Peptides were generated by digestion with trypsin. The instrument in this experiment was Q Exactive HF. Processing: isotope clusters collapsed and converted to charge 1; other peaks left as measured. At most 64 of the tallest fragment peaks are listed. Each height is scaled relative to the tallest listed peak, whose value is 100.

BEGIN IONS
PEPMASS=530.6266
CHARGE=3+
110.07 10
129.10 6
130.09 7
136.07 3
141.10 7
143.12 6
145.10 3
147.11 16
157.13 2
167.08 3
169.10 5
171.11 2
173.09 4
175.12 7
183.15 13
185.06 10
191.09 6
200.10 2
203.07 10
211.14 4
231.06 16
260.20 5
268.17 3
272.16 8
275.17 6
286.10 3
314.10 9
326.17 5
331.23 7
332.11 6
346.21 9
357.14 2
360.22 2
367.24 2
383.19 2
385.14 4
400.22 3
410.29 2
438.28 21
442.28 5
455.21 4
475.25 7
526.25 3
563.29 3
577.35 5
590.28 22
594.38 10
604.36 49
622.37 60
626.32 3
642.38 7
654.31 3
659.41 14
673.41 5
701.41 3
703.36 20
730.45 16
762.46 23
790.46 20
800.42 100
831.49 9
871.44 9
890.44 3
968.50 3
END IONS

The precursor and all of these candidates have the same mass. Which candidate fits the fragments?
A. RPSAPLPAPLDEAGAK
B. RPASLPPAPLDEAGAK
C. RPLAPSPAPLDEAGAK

Best fit: C
Matched b and y fragment ions: 12 for A, 12 for B and 14 for C.

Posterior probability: 0.99
Ions assigned:
129.10	y1-18
130.09	y1-17
141.10	internal AP-28
147.11	y1
169.10	internal AP
175.12	b3-18^2
183.15	internal PL-28
200.10	internal AGA
211.14	internal PL
268.17	b5^2
275.17	y3
326.17	internal PLD
346.21	y4
360.22	b7^2
367.24	b3
410.29	a4
438.28	b4
455.21	internal PLDE
475.25	y5
526.25	internal PLDEA
590.28	y6
594.38	a6
604.36	b6-18
622.37	b6
701.41	b7-18
703.36	y7
762.46	a8
790.46	b8
800.42	y8
968.50	y10